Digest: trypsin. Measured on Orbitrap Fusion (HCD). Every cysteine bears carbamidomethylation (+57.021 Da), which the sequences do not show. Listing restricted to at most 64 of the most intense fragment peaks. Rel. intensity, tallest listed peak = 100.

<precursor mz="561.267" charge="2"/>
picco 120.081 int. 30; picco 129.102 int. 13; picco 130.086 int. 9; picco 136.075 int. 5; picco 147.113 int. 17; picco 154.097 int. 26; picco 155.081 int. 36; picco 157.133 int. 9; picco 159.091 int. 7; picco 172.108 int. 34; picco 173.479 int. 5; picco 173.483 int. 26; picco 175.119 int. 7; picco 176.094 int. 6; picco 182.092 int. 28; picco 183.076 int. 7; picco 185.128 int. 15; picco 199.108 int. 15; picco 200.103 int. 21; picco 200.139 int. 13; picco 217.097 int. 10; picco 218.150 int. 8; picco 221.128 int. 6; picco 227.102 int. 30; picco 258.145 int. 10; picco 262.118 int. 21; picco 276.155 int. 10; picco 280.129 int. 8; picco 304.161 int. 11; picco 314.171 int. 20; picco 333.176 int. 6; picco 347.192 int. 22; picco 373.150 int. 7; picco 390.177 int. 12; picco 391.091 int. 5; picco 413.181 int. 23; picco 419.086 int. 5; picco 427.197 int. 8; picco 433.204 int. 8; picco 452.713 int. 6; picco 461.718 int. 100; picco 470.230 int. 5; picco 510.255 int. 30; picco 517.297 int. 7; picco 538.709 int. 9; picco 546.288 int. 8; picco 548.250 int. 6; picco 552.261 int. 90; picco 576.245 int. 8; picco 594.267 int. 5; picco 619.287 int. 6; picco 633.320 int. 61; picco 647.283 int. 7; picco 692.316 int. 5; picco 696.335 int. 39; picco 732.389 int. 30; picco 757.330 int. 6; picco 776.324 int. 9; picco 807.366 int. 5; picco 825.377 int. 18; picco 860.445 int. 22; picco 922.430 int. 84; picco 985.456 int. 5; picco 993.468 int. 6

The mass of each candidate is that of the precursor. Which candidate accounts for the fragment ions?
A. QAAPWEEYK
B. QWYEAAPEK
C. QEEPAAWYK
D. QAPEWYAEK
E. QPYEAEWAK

Select D (QAPEWYAEK).

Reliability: 0.99
Peak annotations: 129.10 (y(1)-H2O) | 130.09 (y(1)-NH3) | 136.08 (imm. Y) | 147.11 (y(1)) | 159.09 (imm. W) | 172.11 (a(2)) | 182.09 (b(2)-H2O) | 183.08 (b(2)-NH3) | 199.11 (int(PE-CO)) | 200.10 (b(2)) | 227.10 (int(PE)) | 258.15 (y(2)-H2O) | 276.16 (y(2)) | 280.13 (b(3)-NH3) | 347.19 (y(3)) | 413.18 (int(PEW)) | 452.71 (y(7)-H2O++) | 461.72 (y(7)++) | 510.26 (y(4)) | 552.26 (precursor-H2O++) | 576.25 (int(PEWY)) | 594.27 (b(5)-H2O) | 647.28 (int(PEWYA)) | 696.34 (y(5)) | 757.33 (b(6)-H2O) | 776.32 (int(PEWYAE)) | 807.37 (y(6)-H2O) | 825.38 (y(6)) | 922.43 (y(7)) | 993.47 (y(8))
Apparently also in the isolation window: FNQVSLEER (2+), giving 175.12 (y(1)) | 262.12 (b(2)) | 304.16 (y(2)) | 390.18 (b(3)) | 433.20 (y(3)) | 546.29 (y(4)) | 633.32 (y(5)) | 732.39 (y(6)) | 860.45 (y(7))